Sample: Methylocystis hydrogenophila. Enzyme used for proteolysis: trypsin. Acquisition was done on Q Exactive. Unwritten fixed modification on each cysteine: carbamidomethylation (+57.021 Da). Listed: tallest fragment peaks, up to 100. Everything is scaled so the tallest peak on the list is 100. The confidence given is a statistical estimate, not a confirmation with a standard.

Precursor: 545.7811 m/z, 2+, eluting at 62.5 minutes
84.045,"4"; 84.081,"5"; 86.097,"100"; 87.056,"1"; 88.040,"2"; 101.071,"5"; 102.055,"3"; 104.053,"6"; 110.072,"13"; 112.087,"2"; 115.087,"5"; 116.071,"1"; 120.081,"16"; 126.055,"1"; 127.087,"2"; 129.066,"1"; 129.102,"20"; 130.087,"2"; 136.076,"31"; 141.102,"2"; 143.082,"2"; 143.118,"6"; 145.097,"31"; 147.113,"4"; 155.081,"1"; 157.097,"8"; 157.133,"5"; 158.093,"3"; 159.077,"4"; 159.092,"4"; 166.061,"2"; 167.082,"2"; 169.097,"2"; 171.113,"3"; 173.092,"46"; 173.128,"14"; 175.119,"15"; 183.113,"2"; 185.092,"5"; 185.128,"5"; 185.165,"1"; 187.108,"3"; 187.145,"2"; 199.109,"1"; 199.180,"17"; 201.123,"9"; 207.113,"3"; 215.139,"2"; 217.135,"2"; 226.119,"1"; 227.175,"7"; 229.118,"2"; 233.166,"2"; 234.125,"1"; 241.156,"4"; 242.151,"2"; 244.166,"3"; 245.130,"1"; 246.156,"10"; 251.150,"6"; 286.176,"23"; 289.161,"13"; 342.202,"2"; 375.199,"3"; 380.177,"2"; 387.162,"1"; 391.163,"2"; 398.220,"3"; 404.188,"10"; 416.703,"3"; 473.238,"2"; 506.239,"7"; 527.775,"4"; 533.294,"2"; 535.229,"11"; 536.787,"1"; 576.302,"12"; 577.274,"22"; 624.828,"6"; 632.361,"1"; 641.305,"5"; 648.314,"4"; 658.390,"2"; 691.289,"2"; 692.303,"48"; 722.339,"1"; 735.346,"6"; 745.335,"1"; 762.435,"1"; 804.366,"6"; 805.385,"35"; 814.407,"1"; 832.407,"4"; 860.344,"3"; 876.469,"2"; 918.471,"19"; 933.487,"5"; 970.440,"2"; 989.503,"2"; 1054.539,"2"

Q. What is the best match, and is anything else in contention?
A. TALLDAMEAR, 99%

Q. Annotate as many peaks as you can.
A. 175.119 = y1, 246.156 = y2, 375.199 = y3, 506.239 = y4, 577.274 = y5, 692.303 = y6, 805.385 = y7, 918.471 = y8, 989.503 = y9, 173.092 = b2, 286.176 = b3, 158.093 = y1-NH3, 155.081 = b2-H2O, 145.097 = a2, 157.133 = AL-CO internal, 185.128 = AL internal, 199.180 = LL-CO internal, 201.123 = LD-CO internal, 227.175 = LL internal, 229.118 = LD internal, 342.202 = LLD internal, 84.045 = immonium E-H2O, 86.097 = immonium L/I, 88.040 = immonium D, 102.055 = immonium E, 104.053 = immonium M, 112.087 = immonium R-NH3

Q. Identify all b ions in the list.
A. b2 and b3.

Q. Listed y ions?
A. y1, y2, y3, y4, y5, y6, y7, y8 and y9.

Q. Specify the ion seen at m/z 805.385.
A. The ion at m/z 805.385 is y7, corresponding to the last 7 residues (LDAMEAR), charge 1+.